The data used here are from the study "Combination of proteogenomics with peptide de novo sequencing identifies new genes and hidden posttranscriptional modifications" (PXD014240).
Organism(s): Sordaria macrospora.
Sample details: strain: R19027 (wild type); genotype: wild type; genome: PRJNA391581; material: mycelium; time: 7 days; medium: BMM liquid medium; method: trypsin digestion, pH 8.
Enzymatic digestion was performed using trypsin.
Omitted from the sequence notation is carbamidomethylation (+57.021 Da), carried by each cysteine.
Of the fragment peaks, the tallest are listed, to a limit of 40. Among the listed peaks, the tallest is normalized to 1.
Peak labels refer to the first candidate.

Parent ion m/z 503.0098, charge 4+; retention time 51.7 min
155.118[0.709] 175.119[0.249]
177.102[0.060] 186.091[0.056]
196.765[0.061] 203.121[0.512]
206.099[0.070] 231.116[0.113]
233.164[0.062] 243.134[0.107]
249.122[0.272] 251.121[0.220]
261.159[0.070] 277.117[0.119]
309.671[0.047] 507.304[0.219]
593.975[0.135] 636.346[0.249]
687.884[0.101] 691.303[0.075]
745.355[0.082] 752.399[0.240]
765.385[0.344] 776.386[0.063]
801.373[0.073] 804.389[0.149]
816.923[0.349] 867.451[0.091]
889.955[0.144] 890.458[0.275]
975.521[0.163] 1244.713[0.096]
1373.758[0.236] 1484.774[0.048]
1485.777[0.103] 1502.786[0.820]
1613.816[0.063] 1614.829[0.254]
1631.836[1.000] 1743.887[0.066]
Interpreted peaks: {"y1 +R": 175.119, "y4 +GFK": 507.304, "y5 +E": 636.346, "y6 +E": 765.385, "y8 +PI": 975.521, "y10 +RL": 1244.713, "y11 +E": 1373.758, "y12 +E": 1502.786, "y13 +E": 1631.836, "y14++ +F": 889.955, "b2 +VM": 231.116, "y5-H2O++": 309.671, "y12-H2O": 1484.774, "y12-NH3": 1485.777, "y13-H2O": 1613.816, "y13-NH3": 1614.829, "a2": 203.121, "internal IE": 243.134, "internal FE-CO": 249.122, "internal FE": 277.117, "y14++ 13C": 890.458}
Call: VMFEEERLPIEEGFKR
Conf.: confident, 99%
PTMs: none
Calculated monoisotopic mass: 2008.0088 Da
Precursor mass error: +0.6 ppm
Explained intensity: 67%
Cleavages seen: 10 of 15
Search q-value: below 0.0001
Protein match: Heme haloperoxidase family profile domain-containing protein (SMACR_05111, A0A8S8ZRH4)
Protein positions: 223-238
Observed mass: 2008.010 Da
Order not shown by the fragments: V1-M2, R7-L8, P9-I10, G13-K15